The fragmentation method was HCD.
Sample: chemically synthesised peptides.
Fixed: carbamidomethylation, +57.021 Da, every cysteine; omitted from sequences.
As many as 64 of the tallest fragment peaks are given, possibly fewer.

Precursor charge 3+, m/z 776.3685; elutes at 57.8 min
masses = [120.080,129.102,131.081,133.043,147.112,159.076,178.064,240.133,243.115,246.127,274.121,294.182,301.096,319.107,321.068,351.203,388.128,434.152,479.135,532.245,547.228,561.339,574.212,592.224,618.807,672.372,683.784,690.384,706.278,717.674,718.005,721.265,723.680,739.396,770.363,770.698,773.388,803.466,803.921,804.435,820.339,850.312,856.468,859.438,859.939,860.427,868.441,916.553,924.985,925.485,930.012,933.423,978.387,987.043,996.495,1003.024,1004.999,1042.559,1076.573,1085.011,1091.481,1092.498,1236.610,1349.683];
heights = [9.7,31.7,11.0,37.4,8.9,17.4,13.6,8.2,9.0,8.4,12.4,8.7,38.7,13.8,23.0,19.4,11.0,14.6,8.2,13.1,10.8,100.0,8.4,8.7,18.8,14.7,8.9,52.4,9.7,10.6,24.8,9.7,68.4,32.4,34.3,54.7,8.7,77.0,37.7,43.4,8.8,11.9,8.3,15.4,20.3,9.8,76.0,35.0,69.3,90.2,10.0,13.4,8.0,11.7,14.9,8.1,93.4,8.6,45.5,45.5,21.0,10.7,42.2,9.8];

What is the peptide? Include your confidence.
GTCCLEEKICCLLEPLGFK 99%

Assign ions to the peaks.
Imm-F at 120.08, y1-18 at 129.10, a2 at 131.08, Imm-C(cam) at 133.04, y1 at 147.11, b2 at 159.08, int(CL-28) at 246.13, int(CL) at 274.12, y2 at 294.18, b3-18 at 301.10, b3 at 319.11, int(CC) at 321.07, y3 at 351.20, int(CCL) at 434.15, b4 at 479.14, y5 at 561.34, b5-18 at 574.21, b5 at 592.22, y10^2 at 618.81, y6-18 at 672.37, y6 at 690.38, b11^2 at 706.28, b6 at 721.27, y17^3 at 723.68, y12^2 at 739.40, precursor-18^3 at 770.36, precursor-17^3 at 770.70, y7 at 803.47, y13^2 at 803.92, b7 at 850.31, y14-18^2 at 859.44, y14-17^2 at 859.94, y14^2 at 868.44, y8 at 916.55, y15^2 at 924.99, y15^2 isotope at 925.49, y16-17^2 at 996.50, y16^2 at 1005.00, y9 at 1076.57, y17^2 at 1085.01, b9 at 1091.48, y10 at 1236.61, y11 at 1349.68